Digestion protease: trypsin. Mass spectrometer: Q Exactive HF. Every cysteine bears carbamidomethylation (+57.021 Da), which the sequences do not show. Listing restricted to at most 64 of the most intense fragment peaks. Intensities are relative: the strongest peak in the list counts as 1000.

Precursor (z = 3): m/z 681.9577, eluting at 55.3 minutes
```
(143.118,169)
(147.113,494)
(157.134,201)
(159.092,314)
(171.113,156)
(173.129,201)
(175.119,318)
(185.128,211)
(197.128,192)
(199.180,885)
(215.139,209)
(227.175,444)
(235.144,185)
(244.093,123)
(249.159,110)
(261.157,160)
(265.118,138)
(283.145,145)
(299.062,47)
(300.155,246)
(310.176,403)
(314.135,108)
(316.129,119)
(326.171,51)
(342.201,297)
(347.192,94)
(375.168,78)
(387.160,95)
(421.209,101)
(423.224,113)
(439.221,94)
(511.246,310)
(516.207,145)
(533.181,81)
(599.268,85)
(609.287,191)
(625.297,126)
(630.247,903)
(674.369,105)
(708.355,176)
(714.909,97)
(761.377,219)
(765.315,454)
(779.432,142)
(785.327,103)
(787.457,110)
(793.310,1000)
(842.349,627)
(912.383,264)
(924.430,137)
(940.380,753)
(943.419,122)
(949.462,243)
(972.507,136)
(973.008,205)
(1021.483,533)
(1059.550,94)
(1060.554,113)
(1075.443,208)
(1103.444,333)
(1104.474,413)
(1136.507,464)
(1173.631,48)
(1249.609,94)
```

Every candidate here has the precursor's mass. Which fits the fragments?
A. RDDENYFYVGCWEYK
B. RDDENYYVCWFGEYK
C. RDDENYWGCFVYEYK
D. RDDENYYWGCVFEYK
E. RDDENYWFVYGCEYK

Select A (RDDENYFYVGCWEYK).

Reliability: 0.99
Ion assignments: 793.310: b6+, 630.247: b5+, 940.380: b7+, 842.349: y6+, 147.113: y1+, 765.315: a6+, 1104.474: y8+, 310.176: y2+, 1103.444: b8+, 159.092: imm(W), 912.383: a7+, 1075.443: a8+, 516.207: b4+, 625.297: y4+, 785.327: y5+, 421.209: y3-H2O+, 387.160: b3+, 439.221: y3+, 533.181: int(GCWE)